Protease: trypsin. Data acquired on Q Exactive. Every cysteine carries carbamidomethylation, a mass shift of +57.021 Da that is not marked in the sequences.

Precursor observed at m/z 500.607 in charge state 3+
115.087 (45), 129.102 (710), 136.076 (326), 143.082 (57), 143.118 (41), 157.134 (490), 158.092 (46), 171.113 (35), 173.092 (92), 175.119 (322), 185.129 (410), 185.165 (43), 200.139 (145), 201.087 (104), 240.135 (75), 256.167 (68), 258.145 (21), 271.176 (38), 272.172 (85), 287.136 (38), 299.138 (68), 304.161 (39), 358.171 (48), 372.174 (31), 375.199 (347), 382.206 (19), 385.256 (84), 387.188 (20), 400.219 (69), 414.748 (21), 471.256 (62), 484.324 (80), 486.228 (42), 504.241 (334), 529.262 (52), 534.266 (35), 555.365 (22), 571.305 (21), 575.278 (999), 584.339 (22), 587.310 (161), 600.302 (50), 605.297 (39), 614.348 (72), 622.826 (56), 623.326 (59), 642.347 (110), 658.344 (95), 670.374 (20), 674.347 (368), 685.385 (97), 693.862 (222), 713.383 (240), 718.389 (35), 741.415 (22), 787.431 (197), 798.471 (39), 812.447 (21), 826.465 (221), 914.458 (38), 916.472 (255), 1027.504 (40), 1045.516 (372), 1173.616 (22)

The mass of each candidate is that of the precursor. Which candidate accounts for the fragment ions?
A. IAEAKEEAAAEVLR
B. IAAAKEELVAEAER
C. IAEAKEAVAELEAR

B, IAAAKEELVAEAER. Totals of matched b and y ions: 5 for A, 19 for B and 9 for C.

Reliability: 0.99
Peak labels: AA-28 internal (115.09); AA internal (143.08); VA-28 internal (143.12); a2 (157.13); y1-17 (158.09); VA internal (171.11); AE-28 internal (173.09); y1 (175.12); b2 (185.13); AK internal (200.14); AE internal (201.09); KE-18 internal (240.14); b3 (256.17); KE internal (258.15); AAK internal (271.18); y2-17 (287.14); y2 (304.16); y3-17 (358.17); EEL internal (372.17); y3 (375.20); KEE internal (387.19); AAKE internal (400.22); y4-18 (486.23); y4 (504.24); y5 (575.28); b6 (584.34); y10(2+) (587.31); y11(2+) (622.83); y11(2+) isotope (623.33); y12(2+) (658.34); y6 (674.35); a7 (685.39); y13(2+) (693.86); b7 (713.38); y7 (787.43); a8 (798.47); b8 (826.47); y8 (916.47); y9-18 (1027.50); y9 (1045.52); y10 (1173.62)
Looks chimeric with: YYEKDDEAVLPR, charge 3, m/z 499.91; its peaks: y2 (272.17); y3 (385.26); y4 (484.32); y5 (555.37); y8 (914.46)